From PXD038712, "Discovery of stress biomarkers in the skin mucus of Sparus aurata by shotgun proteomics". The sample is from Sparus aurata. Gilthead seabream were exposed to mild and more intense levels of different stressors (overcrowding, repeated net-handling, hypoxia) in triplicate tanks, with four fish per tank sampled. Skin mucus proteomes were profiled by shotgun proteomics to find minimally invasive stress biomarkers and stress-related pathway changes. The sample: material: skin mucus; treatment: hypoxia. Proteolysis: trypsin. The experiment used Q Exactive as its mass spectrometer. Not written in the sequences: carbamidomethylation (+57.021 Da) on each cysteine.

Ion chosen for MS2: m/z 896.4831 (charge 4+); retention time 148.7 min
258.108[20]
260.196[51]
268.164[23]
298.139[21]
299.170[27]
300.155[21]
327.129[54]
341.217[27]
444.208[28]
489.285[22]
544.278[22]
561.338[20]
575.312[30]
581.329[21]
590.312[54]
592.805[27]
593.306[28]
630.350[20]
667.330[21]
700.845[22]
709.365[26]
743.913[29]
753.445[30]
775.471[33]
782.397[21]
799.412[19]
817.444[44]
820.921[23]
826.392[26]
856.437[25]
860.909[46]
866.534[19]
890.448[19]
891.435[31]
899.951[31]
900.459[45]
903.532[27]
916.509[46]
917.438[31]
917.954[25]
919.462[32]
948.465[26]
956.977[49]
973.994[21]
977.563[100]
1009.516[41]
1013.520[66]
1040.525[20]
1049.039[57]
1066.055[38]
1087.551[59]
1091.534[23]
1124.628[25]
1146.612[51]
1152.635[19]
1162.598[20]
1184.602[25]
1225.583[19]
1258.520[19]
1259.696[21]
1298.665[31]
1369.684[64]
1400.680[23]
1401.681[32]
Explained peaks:
m/z 1013.520: y20++
m/z 1369.684: y13
m/z 1049.039: y21++
m/z 590.312: y6
m/z 1146.612: b10
m/z 260.196: y2
m/z 956.977: y19++
m/z 916.509: y9
m/z 900.459: y18++ isotope
m/z 817.444: y8
m/z 775.471: b7
m/z 891.435: y18-NH3++
m/z 899.951: y18++
m/z 743.913: b13++
m/z 903.532: b8
m/z 341.217: internal-LNL
m/z 299.170: internal-NLA
m/z 948.465: y19-NH3++
m/z 856.437: y17++
m/z 820.921: y16++
m/z 1259.696: b11
m/z 561.338: b5
m/z 630.350: b11++
m/z 1040.525: y21-NH3++
m/z 258.108: internal-QE
m/z 1162.598: y23++
m/z 1152.635: y11
Candidate: KLTAFTIQENLNLALNSASAIGCHVVNIGASDLK
ID confidence: confident
Elemental formula: C156H260N44O50S
Calculated mass: 3581.8876 Da
Precursor mass error: +4.4 ppm
Intensity explained: 46%
Backbone bonds with an ion: 17 of 33
Protein: Plastin-3 (PLS3, A0A671X3I5)
Location: 186-219
Taxon: Sparus aurata
Precursor neutral mass: 3581.903 Da